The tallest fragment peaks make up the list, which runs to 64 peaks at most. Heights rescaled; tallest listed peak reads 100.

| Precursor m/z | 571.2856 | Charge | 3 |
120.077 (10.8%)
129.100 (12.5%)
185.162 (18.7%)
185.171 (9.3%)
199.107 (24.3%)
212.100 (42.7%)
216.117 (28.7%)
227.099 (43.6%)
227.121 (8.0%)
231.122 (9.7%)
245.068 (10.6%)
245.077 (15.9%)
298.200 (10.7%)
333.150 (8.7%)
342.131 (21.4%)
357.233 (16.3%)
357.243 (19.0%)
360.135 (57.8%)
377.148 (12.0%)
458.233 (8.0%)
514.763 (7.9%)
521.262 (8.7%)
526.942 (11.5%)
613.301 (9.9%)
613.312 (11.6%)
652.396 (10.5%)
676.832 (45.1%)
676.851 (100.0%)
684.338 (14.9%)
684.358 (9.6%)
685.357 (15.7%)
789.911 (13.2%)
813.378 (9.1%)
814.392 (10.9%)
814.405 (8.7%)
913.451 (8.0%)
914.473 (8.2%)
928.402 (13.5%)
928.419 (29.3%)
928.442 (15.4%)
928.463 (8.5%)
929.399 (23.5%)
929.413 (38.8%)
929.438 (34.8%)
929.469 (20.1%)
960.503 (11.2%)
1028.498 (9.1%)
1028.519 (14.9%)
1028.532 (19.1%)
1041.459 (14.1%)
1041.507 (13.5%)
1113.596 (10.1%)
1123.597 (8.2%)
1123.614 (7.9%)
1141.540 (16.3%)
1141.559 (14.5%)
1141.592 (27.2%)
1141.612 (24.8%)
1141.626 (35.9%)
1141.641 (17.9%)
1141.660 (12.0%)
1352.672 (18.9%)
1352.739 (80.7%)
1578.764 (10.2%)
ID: VKHSTVFDNLPNPED, 90%
Mods: none; Monoisotopic mass: 1710.8213 Da; Mass error: +8.0 ppm; Matched intensity: 30%; Bond coverage: 6 of 14; Source protein: Serotransferrin (TF, Q29443); Location: 228-242; Protein's organism: Bos taurus; Order taken from the database: V1-V6, F7-D8, P11-N12, P13-E14
Labelled peaks: {"y2-18": 245.08, "y3-18": 342.13, "y3": 360.14, "FDN internal": 377.15, "b9^2+": 514.76, "b6": 652.40, "b12^2+": 676.85, "y6": 684.34, "b14^2+": 789.91, "b8": 914.47, "b9": 1028.52, "a10": 1113.60, "b10-18": 1123.60, "y10-18": 1141.54, "b10": 1141.59, "b12": 1352.67, "b14": 1578.76}

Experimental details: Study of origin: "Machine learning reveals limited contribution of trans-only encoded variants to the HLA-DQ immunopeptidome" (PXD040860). The origin of the sample is Homo sapiens. Recorded for this sample: run type: fraction series; strain: IHW09060; material: HLA-homozygous B lymphoblastoid cells; medium: RPMI with 15% fetal bovine serum and sodium pyruvate; extract: HLA-DQ-bound peptides (SPVL3 antibody affinity eluate); fraction: RP-HPLC fraction 20. These peptides were analyzed without prior protease digestion. The data come from TripleTOF 5600.